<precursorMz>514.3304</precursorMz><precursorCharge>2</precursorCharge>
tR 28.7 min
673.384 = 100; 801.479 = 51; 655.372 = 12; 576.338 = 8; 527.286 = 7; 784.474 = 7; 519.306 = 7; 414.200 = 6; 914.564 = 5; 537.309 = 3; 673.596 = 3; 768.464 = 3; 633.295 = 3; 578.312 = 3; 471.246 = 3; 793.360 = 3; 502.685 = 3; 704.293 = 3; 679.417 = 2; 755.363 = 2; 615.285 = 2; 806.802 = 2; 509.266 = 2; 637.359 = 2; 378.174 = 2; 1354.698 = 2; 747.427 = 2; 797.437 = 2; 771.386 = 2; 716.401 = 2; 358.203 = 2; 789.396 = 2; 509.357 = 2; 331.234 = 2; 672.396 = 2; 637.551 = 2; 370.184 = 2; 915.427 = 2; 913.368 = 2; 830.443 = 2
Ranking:
1. ILKPGSTALK: 99%
Calculated monoisotopic mass: 1026.6437 Da
Mass error: +2.4 ppm
Cleavages seen: 7 of 9
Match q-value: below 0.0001
From protein: CAP-Gly domain-containing linker protein 1 (CLIP1, P30622)
Protein positions: 15-24
Organism: Homo sapiens
Measured neutral mass: 1026.646 Da
Order not shown by the fragments: S6-T7, L9-K10
Peaks accounted for: {"y3": 331.234, "internal-PGSTA": 414.200, "y5": 519.306, "y6": 576.338, "y7-H2O": 655.372, "y7": 673.384, "b7-H2O": 679.417, "b8": 768.464, "y8": 801.479, "y9": 914.564}

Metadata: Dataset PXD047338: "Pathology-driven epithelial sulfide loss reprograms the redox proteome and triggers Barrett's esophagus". Source organism: Homo sapiens. Experimental condition: material: esophageal biopsy. Proteolysis: trypsin. The measurements were made on timsTOF Pro 2.